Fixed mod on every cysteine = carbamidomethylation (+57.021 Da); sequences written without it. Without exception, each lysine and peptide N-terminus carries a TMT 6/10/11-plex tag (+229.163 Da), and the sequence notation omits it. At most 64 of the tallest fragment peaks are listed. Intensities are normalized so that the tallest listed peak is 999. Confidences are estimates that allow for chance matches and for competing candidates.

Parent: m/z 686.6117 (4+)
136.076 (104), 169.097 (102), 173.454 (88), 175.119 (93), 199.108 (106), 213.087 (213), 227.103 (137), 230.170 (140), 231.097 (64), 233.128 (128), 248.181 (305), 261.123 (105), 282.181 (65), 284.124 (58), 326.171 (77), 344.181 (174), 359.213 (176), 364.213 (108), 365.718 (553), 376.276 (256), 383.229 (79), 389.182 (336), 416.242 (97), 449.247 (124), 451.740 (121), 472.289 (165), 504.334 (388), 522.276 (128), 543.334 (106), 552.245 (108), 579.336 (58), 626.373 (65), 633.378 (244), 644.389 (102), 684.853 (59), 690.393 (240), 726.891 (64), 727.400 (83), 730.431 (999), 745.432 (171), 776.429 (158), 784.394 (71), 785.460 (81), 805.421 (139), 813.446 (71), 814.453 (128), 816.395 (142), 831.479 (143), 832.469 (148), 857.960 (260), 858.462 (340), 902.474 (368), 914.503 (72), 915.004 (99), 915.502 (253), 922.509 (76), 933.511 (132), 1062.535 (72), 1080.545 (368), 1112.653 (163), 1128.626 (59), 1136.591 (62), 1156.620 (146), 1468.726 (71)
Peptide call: ELATTSTM(ox)PYQYPALTPEQK, 99%
Formula: C117[13C]8H197N25[15N]2O39S | Theoretical neutral mass: 2742.4192 Da | Intensity explained: 57% | Backbone bonds with an ion: 13 of 19 | Protein: Isoform 2 of Fructose-bisphosphate aldolase A (ALDOA, P04075-2) | Species: Homo sapiens | Neutral mass: 2742.418 Da
Peak labels:
y1	376.276
y2	504.334
y3	633.378
y4	730.431
y4 2+	365.718
y5	831.479
y5 2+	416.242
y8	1112.653
b1	359.213
b3	543.334
b5	745.432
b6	832.469
b7	933.511
b8	1080.545
b11	1468.726
b4-H2O	626.373
b6-H2O	814.453
b7-H2O	915.502
b8-H2O	1062.535
internal-PA	169.097
internal-TP	199.108
internal-PE	227.103
internal-PY-CO	233.128
internal-PY	261.123
internal-PAL	282.181
internal-PALT	383.229
internal-PYQ	389.182
internal-PYQY	552.245
Imm-Y	136.076
intact tag	230.170

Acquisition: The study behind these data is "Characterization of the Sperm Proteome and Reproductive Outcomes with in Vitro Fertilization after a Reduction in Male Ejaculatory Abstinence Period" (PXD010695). This sample is of Homo sapiens origin. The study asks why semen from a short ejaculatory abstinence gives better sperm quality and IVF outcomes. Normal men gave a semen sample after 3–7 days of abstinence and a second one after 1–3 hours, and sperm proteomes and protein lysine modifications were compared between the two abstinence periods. Conditions of this sample: material: sperm from semen; clinical group: normal. Proteolysis was carried out with trypsin. Instrument and fragmentation method: Orbitrap Fusion, HCD.